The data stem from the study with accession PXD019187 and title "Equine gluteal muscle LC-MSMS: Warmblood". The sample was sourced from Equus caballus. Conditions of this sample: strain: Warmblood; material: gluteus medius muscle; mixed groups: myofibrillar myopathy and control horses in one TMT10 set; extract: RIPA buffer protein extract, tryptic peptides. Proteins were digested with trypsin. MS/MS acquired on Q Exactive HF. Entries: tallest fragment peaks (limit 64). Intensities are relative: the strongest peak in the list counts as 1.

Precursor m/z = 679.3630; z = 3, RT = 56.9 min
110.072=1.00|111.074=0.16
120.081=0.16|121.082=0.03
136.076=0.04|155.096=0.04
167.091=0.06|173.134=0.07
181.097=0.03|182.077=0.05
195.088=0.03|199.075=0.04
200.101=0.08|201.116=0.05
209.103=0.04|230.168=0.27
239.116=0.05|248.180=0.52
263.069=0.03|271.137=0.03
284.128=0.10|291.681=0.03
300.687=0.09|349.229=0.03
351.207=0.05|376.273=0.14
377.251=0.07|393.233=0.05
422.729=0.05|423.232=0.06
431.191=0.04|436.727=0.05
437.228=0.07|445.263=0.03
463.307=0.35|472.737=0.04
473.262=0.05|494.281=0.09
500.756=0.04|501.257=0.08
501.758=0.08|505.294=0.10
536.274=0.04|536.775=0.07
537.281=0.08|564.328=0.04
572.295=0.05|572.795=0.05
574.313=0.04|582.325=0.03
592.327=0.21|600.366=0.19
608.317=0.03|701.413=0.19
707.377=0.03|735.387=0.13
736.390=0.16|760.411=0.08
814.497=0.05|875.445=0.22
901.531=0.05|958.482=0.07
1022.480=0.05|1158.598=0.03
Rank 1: [+229.1629]-FQSPADM[+15.9949]LSITHSK[+229.1629]
Confidence: high
Modified residues: a TMT 6/10/11-plex tag on the N-terminus, oxidation on M7 and a TMT 6/10/11-plex tag on K14 | Bond coverage: 11 of 13 | Protein match: Nebulin (NEB, F6U1P4) | Residues whose order the peaks leave open: F1-Q2, P4-A5
Matched peaks:
* 376.27 = y1 +K[+229.1629]
* 463.31 = y2 +S
* 600.37 = y3 +H
* 300.69 = y3 2+
* 701.41 = y4 +T
* 351.21 = y4 2+
* 814.50 = y5 +I
* 901.53 = y6 +S
* 505.29 = b2 +[+229.1629]-FQ
* 592.33 = b3 +S
* 760.41 = b5 +PA
* 875.45 = b6 +D
* 1022.48 = b7 +M[+15.9949]
* 291.68 = y3-H2O 2+
* 574.31 = b3-H2O
* 958.48 = b7-CH4SO
* 1158.60 = b9-CH4SO
* 564.33 = a3
* 263.07 = internal DM[+15.9949]
* 110.07 = immonium H
* 120.08 = immonium F
* 230.17 = intact tag
* 111.07 = immonium H M+1